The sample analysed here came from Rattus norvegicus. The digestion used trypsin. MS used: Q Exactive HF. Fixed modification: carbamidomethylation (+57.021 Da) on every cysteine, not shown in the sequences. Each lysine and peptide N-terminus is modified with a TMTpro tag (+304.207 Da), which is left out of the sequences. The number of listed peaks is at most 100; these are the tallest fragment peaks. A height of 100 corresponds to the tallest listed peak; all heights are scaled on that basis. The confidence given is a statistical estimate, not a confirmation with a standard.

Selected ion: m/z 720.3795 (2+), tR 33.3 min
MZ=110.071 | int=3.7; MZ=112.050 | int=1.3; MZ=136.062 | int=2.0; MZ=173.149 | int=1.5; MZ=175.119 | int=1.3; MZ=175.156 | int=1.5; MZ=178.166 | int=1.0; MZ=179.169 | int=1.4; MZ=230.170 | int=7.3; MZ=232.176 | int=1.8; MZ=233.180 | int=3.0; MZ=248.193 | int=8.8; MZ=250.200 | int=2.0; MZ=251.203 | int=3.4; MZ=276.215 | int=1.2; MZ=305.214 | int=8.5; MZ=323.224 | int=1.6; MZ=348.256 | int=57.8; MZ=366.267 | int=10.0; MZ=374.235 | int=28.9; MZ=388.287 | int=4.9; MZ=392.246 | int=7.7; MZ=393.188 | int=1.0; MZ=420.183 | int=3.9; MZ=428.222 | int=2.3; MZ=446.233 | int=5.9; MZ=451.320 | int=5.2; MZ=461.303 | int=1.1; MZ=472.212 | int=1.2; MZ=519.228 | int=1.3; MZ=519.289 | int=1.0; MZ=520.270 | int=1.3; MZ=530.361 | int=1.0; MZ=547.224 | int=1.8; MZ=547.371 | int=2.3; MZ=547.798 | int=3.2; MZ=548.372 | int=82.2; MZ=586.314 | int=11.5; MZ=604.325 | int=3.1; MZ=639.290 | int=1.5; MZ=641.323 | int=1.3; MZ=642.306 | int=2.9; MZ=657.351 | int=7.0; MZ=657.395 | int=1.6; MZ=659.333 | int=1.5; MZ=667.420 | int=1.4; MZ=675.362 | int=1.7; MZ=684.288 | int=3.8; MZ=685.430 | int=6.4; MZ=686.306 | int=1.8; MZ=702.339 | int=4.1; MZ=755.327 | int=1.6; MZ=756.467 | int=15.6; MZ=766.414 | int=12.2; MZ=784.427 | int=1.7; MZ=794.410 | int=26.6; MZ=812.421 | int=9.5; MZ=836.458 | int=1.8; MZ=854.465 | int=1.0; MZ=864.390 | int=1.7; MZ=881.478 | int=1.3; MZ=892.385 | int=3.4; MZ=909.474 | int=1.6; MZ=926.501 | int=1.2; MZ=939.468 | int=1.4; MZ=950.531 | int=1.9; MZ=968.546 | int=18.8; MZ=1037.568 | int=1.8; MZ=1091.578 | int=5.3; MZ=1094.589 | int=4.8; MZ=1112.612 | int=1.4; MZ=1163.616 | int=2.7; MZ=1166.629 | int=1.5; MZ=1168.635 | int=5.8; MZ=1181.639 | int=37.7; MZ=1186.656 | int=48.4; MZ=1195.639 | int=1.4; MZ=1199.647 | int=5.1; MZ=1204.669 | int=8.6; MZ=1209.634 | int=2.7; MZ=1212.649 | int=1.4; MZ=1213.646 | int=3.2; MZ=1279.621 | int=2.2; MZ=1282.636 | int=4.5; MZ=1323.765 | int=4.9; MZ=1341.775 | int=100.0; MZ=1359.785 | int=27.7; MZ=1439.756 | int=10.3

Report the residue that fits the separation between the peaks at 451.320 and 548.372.
Spacing 97.052 -> proline (P), residue mass 97.053.

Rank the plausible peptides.
S(+79.97)PDAHPK (confidence 0.99)

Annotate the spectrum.
110.071 (imm H), 305.214 (whole tag), 446.233 (b6-H3PO4 2+), 451.320 (y1), 472.212 (b1), 530.361 (y2-H2O), 548.372 (y2), 586.314 (b3-H3PO4), 657.351 (b4-H3PO4), 667.420 (y3-H2O), 684.288 (b3), 685.430 (y3), 755.327 (b4), 756.467 (y4), 794.410 (b5-H3PO4), 854.465 (y5-NH3), 864.390 (a5), 892.385 (b5), 950.531 (y6-H2O), 968.546 (y6), 1439.756 (parent)

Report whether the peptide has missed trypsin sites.
No site was missed.

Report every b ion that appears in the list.
b1, b3, b4 and b5.

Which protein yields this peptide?
Double-stranded RNA-specific adenosine deaminase (Adar, P55266), residues 771 to 777.

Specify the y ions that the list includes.
y1, y2, y3, y4 and y6.